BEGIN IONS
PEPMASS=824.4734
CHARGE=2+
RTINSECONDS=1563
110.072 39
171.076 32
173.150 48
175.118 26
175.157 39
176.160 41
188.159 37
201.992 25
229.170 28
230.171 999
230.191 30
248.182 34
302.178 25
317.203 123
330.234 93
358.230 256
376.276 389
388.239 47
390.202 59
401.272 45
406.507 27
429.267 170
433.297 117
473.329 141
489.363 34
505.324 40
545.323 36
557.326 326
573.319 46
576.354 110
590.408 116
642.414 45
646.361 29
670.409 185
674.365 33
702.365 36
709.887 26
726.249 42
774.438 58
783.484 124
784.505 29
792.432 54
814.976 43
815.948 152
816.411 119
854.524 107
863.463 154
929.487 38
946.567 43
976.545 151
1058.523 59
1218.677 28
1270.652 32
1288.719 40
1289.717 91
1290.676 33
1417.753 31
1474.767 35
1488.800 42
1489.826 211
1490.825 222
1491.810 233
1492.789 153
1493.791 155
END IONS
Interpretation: [+229.1629]-SAGQENLETLK[+229.1629], firm
PTMs: a TMT 6/10/11-plex tag on the N-terminus and a TMT 6/10/11-plex tag on K11 | Molecular formula: C65[13C]8H124N16[15N]2O24 | Calculated monoisotopic mass: 1646.9245 Da | Intensity explained: 35% | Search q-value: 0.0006 | Source protein: Nestin (NES, P48681) | Position in protein: 831-841 | Taxon: Homo sapiens | Precursor neutral mass: 1646.932 Da | Stretches of unproven order: G3-Q4
Peak assignments:
230.171 whole tag
317.203 b1
376.276 y1
388.239 b2
489.363 y2
545.323 a4
573.319 b4
590.408 y3
674.365 a5
702.365 b5
815.948 p-NH3^2
816.411 b6
929.487 b7
946.567 y6
1058.523 b8
Apparently also in the isolation window: [+229.1629]-QAQILASEAEK[+229.1629] (2+, m/z 823.48): b2 429.267, b3 557.326, y3 576.354, b4 670.409, y5 792.432, y6 863.463, y7 976.545

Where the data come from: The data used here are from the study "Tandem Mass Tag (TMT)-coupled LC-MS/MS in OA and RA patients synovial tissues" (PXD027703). The sample was prepared from Homo sapiens. Digestion enzyme: trypsin. Precursors were fragmented using HCD; instrument: Q Exactive.